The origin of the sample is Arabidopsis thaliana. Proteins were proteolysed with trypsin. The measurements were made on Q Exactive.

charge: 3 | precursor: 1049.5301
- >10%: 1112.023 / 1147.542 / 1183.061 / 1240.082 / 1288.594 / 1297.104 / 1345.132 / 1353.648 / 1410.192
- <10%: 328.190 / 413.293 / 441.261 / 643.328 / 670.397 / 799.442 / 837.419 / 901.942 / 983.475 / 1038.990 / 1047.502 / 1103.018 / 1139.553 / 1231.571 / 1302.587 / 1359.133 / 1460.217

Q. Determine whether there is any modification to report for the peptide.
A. The answer is no.

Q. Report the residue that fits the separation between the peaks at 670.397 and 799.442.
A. Peak-to-peak difference 129.045; matches glutamate (E), residue mass 129.043.

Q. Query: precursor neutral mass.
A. Neutral mass: 3145.568 Da; formula: (m/z − 1.00728) × 3.

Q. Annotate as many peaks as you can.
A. 670.397 y5 | 799.442 y6 | 643.328 y10^2 | 837.419 y14^2 | 901.942 y15^2 | 983.475 y16^2 | 1047.502 y17^2 | 1112.023 y18^2 | 1147.542 y19^2 | 1183.061 y20^2 | 1240.082 y21^2 | 1297.104 y22^2 | 1353.648 y23^2 | 1410.192 y24^2 | 328.190 b3 | 1038.990 y17-17^2 | 1103.018 y18-18^2 | 1231.571 y21-17^2 | 1288.594 y22-17^2 | 1345.132 y23-17^2

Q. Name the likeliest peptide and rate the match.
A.
#1 IDVLINNAAEQYESSTIEEIDEPRLER, 90%

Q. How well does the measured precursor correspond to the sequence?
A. The mass error is +8.6 ppm, as the calculated m/z is 1049.5211.